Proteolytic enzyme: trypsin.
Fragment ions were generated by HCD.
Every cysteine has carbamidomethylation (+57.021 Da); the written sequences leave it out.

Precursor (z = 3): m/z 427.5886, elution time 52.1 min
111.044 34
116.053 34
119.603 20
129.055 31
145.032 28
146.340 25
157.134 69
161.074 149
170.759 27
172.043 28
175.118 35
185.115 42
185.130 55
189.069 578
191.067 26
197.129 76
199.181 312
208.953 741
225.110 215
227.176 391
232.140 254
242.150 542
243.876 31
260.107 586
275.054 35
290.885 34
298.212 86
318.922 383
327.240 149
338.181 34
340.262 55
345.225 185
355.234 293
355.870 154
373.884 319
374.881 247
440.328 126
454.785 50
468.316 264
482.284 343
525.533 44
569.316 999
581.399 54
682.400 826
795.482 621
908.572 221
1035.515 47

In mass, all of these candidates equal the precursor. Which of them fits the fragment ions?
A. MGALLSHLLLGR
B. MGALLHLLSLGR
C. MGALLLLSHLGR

Candidate C.

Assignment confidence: 99%
What each peak is: {"157.134": "int. AL-28", "161.074": "a2", "175.118": "y1", "185.130": "int. AL", "189.069": "b2", "199.181": "int. LL-28", "227.176": "int. LL", "232.140": "y2", "242.150": "int. GAL", "260.107": "b3", "298.212": "int. ALL", "338.181": "int. LSH", "340.262": "int. LLL", "345.225": "y3", "355.234": "int. GALL", "454.785": "y8(2+)", "482.284": "y4", "569.316": "y5", "682.400": "y6", "795.482": "y7", "908.572": "y8"}